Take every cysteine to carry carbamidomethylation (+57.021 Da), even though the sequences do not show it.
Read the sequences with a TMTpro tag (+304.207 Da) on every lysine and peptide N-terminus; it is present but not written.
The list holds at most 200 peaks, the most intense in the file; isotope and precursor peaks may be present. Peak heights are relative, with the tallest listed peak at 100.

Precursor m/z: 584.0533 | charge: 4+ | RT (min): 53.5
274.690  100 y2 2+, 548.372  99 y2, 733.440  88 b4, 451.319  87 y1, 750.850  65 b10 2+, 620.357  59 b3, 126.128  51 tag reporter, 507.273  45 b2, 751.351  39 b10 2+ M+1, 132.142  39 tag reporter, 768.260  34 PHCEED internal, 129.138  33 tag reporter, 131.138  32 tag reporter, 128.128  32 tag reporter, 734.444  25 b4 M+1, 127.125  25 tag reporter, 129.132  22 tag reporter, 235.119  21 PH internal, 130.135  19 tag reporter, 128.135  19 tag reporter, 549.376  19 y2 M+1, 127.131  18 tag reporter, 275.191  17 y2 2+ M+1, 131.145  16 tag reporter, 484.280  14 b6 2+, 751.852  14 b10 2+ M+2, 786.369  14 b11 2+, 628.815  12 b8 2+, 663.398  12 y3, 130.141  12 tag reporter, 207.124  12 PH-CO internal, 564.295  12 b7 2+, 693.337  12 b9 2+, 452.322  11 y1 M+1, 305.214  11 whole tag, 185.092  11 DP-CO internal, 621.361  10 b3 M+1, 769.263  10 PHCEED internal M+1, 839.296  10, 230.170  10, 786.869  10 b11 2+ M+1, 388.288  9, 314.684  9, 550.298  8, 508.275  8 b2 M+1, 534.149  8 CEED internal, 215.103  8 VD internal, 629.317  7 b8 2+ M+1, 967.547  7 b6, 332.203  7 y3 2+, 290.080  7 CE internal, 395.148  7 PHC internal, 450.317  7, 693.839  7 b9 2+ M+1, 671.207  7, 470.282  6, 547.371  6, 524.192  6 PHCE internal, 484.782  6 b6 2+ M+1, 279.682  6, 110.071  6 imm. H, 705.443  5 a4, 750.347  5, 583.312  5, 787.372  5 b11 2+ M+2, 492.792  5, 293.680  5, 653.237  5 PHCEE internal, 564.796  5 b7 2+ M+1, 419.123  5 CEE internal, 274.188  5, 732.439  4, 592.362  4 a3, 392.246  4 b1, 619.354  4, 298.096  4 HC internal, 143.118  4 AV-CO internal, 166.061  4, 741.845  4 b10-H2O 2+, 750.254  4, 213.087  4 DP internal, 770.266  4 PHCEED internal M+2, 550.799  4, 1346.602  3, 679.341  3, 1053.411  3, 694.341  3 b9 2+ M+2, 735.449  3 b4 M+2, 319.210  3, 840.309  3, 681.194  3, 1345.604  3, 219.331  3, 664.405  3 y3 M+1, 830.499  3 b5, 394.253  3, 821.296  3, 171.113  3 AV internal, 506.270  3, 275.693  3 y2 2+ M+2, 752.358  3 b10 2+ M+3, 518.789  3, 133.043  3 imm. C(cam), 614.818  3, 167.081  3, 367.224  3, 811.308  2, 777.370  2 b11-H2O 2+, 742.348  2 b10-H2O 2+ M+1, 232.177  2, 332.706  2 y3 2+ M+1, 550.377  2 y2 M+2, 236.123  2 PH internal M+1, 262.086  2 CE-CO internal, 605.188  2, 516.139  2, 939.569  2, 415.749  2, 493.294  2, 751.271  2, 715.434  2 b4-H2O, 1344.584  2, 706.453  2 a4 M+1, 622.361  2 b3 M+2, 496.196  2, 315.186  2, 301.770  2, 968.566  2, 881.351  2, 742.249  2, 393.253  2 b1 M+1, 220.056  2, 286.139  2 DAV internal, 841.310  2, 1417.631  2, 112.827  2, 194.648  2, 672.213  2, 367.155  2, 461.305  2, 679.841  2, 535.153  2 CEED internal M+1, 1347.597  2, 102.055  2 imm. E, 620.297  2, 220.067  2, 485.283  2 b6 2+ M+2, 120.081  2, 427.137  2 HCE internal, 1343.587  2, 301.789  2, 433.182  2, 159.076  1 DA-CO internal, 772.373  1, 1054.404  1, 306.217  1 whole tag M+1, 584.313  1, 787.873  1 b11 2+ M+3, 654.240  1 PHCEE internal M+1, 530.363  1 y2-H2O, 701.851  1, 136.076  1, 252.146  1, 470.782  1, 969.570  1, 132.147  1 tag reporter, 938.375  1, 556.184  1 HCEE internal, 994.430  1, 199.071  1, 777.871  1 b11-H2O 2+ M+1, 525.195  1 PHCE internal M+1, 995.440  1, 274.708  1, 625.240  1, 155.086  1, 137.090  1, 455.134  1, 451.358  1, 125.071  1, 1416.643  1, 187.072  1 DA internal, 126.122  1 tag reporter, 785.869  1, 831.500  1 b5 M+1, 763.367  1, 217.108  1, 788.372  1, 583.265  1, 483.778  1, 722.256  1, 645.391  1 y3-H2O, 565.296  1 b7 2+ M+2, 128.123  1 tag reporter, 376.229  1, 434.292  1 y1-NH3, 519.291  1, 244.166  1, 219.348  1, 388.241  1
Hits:
- SDILPHCEEDAVDPK (prob. 99%)
PTMs: only the fixed ones
Chemical formula: C88[13C]14H163N21[15N]4O34S
Explained intensity: 84%
Bond coverage: 14 of 14
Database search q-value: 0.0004
Residues whose order the peaks leave open: none

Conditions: Sample source (organism): Arabidopsis thaliana. Recorded for this sample: material: seedlings; medium: MS solid medium. The protease here was trypsin. Instrument used: Q Exactive HF. Fragmentation used: HCD.